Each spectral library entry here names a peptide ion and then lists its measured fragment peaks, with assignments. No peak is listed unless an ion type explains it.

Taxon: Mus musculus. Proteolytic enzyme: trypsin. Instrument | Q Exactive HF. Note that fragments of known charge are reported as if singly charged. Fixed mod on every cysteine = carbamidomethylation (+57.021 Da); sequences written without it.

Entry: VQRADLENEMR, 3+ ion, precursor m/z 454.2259
101.072 28 immonium Q
102.056 44 immonium E
104.054 63 immonium M
158.093 9 y1-NH3
175.120 100 y1
184.109 11 b3-NH3++
306.161 50 y2
435.203 13 y3
471.232 29 int(QRAD)
549.247 79 y4
570.302 75 b5
631.308 9 y10++
678.290 10 y5
683.385 16 b6
Conf.: high

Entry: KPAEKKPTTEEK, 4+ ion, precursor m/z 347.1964
102.056 22 immonium E
129.103 100 y1-H2O
130.087 24 y1-NH3
147.113 27 y1
226.155 2 b2
258.145 25 y2-H2O
276.156 17 y2
280.166 4 b3-NH3
298.140 4 int(PAE)
352.676 4 y6++
387.187 22 y3-H2O
405.198 2 y3
409.208 3 b4-NH3
416.724 2 y7++
457.276 3 int(AEKK)
506.246 9 y4
554.330 3 b5
571.804 2 y10-H2O++
607.294 3 y5
686.336 2 y6-H2O
704.347 14 y6
1160.617 13 y10
1221.649 11 b11-H2O
1239.660 21 b11
1257.669 47 y11
Conf.: high

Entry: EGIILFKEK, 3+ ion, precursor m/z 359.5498
120.081 45 immonium F
129.102 67 y1-H2O
147.113 14 y1
169.061 11 b2-H2O
258.145 18 y2-H2O
276.156 22 y2
332.705 88 y5++
386.239 13 y3-H2O
389.247 19 y6++
404.251 12 y3
405.213 20 int(FKE)
551.319 100 y4
664.404 52 y5
Conf.: high